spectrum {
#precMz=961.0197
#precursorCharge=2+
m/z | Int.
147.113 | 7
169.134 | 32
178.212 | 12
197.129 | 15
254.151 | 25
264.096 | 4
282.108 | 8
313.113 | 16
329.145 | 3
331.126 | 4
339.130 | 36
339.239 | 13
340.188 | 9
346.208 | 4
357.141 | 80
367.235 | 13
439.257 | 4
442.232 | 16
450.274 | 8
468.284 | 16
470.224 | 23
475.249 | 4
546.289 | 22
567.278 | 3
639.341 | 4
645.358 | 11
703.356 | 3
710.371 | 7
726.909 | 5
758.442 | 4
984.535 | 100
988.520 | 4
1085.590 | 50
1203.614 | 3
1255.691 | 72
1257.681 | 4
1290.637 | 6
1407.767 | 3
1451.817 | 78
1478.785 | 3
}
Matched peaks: 147.113 [y1+ +K] | 346.208 [y3+ +AQ] | 475.249 [y4+ +E] | 546.289 [y5+ +A] | 645.358 [y6+ +V] | 758.442 [y7+ +I] | 984.535 [y9+ +PE] | 1085.590 [y10+ +T] | 1255.691 [y12+ +GL] | 1451.817 [y14+ +PV] | 357.141 [b4+] | 470.224 [b5+ +L] | 567.278 [b6+ +P] | 282.108 [b3-H2O+] | 339.130 [b4-H2O+] | 329.145 [a4+] | 442.232 [a5+] | 169.134 [int PV-CO] | 197.129 [int PV] | 254.151 [int PVG] | 340.188 [int PEI] | 367.235 [int GLPV] | 439.257 [int PEIV] | 468.284 [int PVGLT]
First choice: [Gln->pyro-Glu]-QSTGLPVGLTPEIVAEAQK
Assignment confidence: secure
Mods: cyclisation to pyroglutamate on the N-terminus
Formula: C85H141N21O29
Calculated mass: 1920.0204 Da
Precursor mass error: +2.3 ppm
Matched intensity: 86%
Bond coverage: 12 of 18
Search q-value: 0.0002
Taxon: Trichoplusia ni

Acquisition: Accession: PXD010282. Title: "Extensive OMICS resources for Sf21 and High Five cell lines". Organisms in this study: Spodoptera frugiperda and Trichoplusia ni. Digestion: trypsin. The peak lists were processed by MaxQuant, which moves fragments of known charge to their 1+ m/z.